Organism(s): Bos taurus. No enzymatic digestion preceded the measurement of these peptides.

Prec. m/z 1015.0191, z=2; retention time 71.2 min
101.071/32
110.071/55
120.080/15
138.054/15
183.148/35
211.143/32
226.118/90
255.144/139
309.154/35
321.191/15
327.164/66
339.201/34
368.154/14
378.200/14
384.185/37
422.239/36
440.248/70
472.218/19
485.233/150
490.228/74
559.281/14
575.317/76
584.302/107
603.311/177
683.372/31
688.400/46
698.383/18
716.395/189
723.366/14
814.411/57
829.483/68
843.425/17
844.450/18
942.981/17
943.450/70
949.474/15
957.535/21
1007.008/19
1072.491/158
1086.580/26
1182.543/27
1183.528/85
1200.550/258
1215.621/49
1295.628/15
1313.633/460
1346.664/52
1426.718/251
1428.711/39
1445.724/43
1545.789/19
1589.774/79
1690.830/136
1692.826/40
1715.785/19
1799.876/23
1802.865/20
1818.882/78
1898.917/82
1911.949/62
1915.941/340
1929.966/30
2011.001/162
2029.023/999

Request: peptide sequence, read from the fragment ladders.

With m/z 1015.0191 and charge 2+, the precursor has a neutral mass of 2028.024 Da.

y fragments, read from the C-terminus, starting with one water and one proton (19.018):
y2 255.144: +236.126 = a gap (could be H + V, in either order)
y3 384.185: +129.041 = E
y4 485.233: +101.048 = T
y5 584.302: +99.069 = V
y6 683.372: +99.070 = V
y7 814.411: +131.039 = M
y8 943.450: +129.039 = E
y9 1072.491: +129.041 = E
y10 1200.550: +128.059 = Q
y11 1313.633: +113.083 = L/I
y12 1426.718: +113.085 = L/I
y13 1589.774: +163.056 = Y
y14 1690.830: +101.056 = T
y15 1818.882: +128.052 = Q
y16 1915.941: +97.059 = P
From: last y ion; to: whole peptide (MH+); difference: 113.09 = L/I

Beginning at a proton (1.007), read the b ions from the N-terminus:
b2 211.143: +210.136 = a gap (could be L/I + P, in either order)
b3 339.201: +128.058 = Q
b4 440.248: +101.047 = T
b5 603.311: +163.063 = Y
b6 716.395: +113.084 = L/I
b7 829.483: +113.088 = L/I
b8 957.535: +128.052 = Q
b9 1086.580: +129.045 = E
b10 1215.621: +129.041 = E
b11 1346.664: +131.043 = M
b12 1445.724: +99.060 = V
b? 1911.949: +466.225 = a gap that this step does not resolve
Gap between the last b ion and the whole peptide (MH+, less water): 99.07 = V

From b 1911.949, y 255.144 and the neutral mass: 137.05 = H

Sequence matched: LPQTYIIQEEMVVTEHV (theoretical mass 2028.024 Da). Caveat: nothing in these steps tells L from I.

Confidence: 0.99
Fragment ions: 101.071 = imm Q, 110.071 = imm H, 183.148 = a2, 211.143 = b2, 226.118 = internal-PQ, 255.144 = y2, 309.154 = internal-PQT-H2O, 321.191 = b3-H2O, 327.164 = internal-PQT, 339.201 = b3, 368.154 = internal-TEH, 378.200 = internal-TYI, 384.185 = y3, 422.239 = b4-H2O, 440.248 = b4, 485.233 = y4, 490.228 = internal-PQTY, 575.317 = a5, 584.302 = y5, 603.311 = b5, 683.372 = y6, 688.400 = a6, 698.383 = b6-H2O, 716.395 = b6, 814.411 = y7, 829.483 = b7, 943.450 = y8, 949.474 = y16-H2O²⁺, 957.535 = b8, 1072.491 = y9, 1086.580 = b9, 1182.543 = y10-H2O, 1183.528 = y10-NH3, 1200.550 = y10, 1215.621 = b10, 1295.628 = y11-H2O, 1313.633 = y11, 1346.664 = b11, 1426.718 = y12, 1428.711 = b12-NH3, 1445.724 = b12, 1589.774 = y13, 1690.830 = y14, 1818.882 = y15, 1898.917 = y16-NH3, 1911.949 = b16, 1915.941 = y16, 2029.023 = precursor